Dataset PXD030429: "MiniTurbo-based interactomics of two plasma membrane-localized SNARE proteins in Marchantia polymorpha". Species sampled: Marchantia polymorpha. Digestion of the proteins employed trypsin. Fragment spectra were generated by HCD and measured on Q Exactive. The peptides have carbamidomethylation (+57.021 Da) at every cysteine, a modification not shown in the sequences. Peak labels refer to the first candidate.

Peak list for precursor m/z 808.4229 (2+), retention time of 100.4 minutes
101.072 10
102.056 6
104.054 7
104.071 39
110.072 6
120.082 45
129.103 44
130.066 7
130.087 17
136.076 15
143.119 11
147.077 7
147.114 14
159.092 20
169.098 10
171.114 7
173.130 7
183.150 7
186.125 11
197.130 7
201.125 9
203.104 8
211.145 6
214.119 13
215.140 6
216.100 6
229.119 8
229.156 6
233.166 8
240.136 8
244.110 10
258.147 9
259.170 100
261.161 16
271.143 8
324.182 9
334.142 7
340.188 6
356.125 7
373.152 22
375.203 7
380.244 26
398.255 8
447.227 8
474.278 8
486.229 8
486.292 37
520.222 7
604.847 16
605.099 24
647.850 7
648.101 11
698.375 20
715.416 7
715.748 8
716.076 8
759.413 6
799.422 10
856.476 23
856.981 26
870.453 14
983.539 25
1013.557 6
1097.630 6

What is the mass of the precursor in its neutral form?
1614.831 Da, i.e. (m/z − 1.00728) × 2.

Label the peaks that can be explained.
F immonium: 120.082
y1-H2O+: 129.103
y4+: 486.292
y9+: 983.539
b3+: 373.152
y6+: 698.375
W immonium: 159.092
y1-NH3+: 130.087
y1+: 147.114
y8+: 870.453
b2+: 244.110
y7+: 799.422
y2-H2O+: 258.147
internal-GEFI: 447.227
b4+: 520.222
internal-GEF: 334.142
internal-PLE: 340.188
E immonium: 102.056

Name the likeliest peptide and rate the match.
WGEFILATPDPLEK
Estimated confidence: 0.99
Other candidates: n/a